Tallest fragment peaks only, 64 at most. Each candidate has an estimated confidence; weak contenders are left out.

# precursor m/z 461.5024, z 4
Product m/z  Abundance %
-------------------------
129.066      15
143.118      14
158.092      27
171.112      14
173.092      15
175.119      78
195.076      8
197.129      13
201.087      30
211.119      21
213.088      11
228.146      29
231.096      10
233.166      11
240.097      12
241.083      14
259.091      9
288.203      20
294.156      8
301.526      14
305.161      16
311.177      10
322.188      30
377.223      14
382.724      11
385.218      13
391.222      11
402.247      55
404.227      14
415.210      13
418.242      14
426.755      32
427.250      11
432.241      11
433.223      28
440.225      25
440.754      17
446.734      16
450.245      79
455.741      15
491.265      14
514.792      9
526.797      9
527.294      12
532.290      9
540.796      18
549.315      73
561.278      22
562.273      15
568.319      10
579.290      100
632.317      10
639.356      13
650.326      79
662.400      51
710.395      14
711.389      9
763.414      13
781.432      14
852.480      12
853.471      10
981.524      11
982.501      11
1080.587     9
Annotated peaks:
  175.119 y1
  322.188 y2
  450.245 y3
  579.290 y4
  650.326 y5
  763.414 y6
  446.734 y7^2+
  228.146 b2
  440.225 b4
  568.319 b5
  639.356 b6
  710.395 b7
  781.432 b8
  391.222 b8^2+
  440.754 b9^2+
  1080.587 b11
  540.796 b11^2+
  158.092 y1-17
  305.161 y2-17
  433.223 y3-17
  561.278 y4-18
  632.317 y5-18
  211.119 b2-17
  311.177 b6-18^2+
  432.241 b9-17^2+
  143.118 int. AV-28
  171.112 int. AV
  173.092 int. AE-28
  201.087 int. AE
  213.088 int. PD
Plausible peptides:
1. ARPDKAAAVAELAEQFR | 99%
PTMs: none; Theoretical neutral mass: 1841.9748 Da; Precursor error: +3.1 ppm; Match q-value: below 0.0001; Precursor neutral mass: 1841.980 Da; Order not fixed by the main ion series: A1-R2, P3-D4

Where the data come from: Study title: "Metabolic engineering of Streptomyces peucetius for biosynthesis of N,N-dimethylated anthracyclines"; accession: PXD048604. The biological material was derived from Streptomyces peucetius subsp. caesius. The peptides come from proteins digested with trypsin. Precursors were fragmented using HCD; instrument: Q Exactive HF.